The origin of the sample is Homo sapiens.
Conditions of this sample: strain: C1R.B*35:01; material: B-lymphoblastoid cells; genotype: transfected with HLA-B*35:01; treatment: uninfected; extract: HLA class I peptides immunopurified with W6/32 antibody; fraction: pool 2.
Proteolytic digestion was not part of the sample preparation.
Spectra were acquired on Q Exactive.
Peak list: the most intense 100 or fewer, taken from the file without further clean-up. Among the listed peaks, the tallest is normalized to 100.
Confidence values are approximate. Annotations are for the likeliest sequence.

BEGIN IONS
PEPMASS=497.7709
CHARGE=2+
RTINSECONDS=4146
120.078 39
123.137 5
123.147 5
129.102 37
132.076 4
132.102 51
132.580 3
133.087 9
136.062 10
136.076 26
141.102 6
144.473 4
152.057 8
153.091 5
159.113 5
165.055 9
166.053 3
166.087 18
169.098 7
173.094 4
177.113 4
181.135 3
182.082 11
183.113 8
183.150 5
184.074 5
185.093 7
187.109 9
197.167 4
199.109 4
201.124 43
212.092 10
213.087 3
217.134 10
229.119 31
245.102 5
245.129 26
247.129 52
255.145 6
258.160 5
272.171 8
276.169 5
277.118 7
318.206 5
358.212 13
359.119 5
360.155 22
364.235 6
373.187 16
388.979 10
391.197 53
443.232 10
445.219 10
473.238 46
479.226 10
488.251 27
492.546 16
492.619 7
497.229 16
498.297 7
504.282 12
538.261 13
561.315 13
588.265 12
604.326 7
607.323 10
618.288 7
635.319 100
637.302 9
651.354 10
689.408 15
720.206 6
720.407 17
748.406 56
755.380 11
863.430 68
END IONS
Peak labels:
- y1, 132.102
- internal-DP-CO, 185.093
- internal-DP, 213.087
- internal-PF-CO, 217.134
- y2-H2O, 229.119
- internal-PF, 245.129
- y2, 247.129
- b2-H2O, 258.160
- b2, 276.169
- internal-PFL, 358.212
- internal-FDP, 360.155
- b3-H2O, 373.187
- b3, 391.197
- internal-DPFL, 473.238
- b4, 488.251
- a5, 607.323
- b5-NH3, 618.288
- b5, 635.319
- a6, 720.407
- b6, 748.406
- b7, 863.430
Top candidate: KFDPFLDL
P(correct): 99%
PTMs: none
Monoisotopic mass: 993.5171 Da
Precursor error: +10.2 ppm
Intensity explained: 53%
Cleavages seen: 6 of 7
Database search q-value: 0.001
Protein: Ubiquitin carboxyl-terminal hydrolase 3 (USP3, Q9Y6I4)
Protein positions: 333-340
Residues the ladder does not order: K1-F2